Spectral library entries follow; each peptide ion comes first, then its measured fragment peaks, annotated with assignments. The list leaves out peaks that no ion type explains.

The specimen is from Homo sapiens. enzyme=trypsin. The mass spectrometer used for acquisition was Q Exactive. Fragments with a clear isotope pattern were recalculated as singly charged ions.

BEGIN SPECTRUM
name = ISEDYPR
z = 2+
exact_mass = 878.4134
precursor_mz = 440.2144
m/e,Abundance (%),Annotation
173.1284,10,a2
175.1184,5,y1
201.1236,2,b2
255.1439,13,y2-17
272.1711,5,y2
332.1077,3,SED internal
435.2342,39,y3
550.2585,14,y4
679.3032,35,y5
766.3320,100,y6
END SPECTRUM
Match confidence: 99%

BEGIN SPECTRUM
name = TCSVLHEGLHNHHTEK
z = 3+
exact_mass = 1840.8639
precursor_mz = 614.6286
m/e,Abundance (%),Annotation
147.1124,13,y1
177.0690,58,a2
205.0636,12,b2
252.1097,6,HN internal
258.1421,8,y2-18
267.1070,8,HE internal
274.0840,15,b3-18
292.0944,10,b3
377.1996,10,y3
451.7212,8,y7^2+
496.2447,8,y4-18
592.2894,9,y10-18^2+
601.2910,10,y10^2+
765.3605,11,y6
810.8965,13,y14-17^2+
848.3863,14,b15^2+
1320.6097,21,y11-18
1338.6282,82,y11
1433.6978,26,y12-18
1451.7050,92,y12
1637.8080,100,y14
END SPECTRUM
Match confidence: 99%

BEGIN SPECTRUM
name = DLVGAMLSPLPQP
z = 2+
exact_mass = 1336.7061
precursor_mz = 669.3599
m/e,Abundance (%),Annotation
201.1234,37,a2
226.1186,100,y2-18
227.1015,5,y2-17
228.1320,3,VGA internal
229.1183,37,b2
298.1741,5,LSP internal
324.1542,16,y3-17
328.1847,4,b3
341.1813,61,y3
428.2488,6,a5
436.2558,4,y4-18
456.2460,16,b5
551.3207,5,y5
559.2867,5,a6
587.2861,5,b6
638.3469,5,y6
787.3882,7,b8
END SPECTRUM
Match confidence: 99%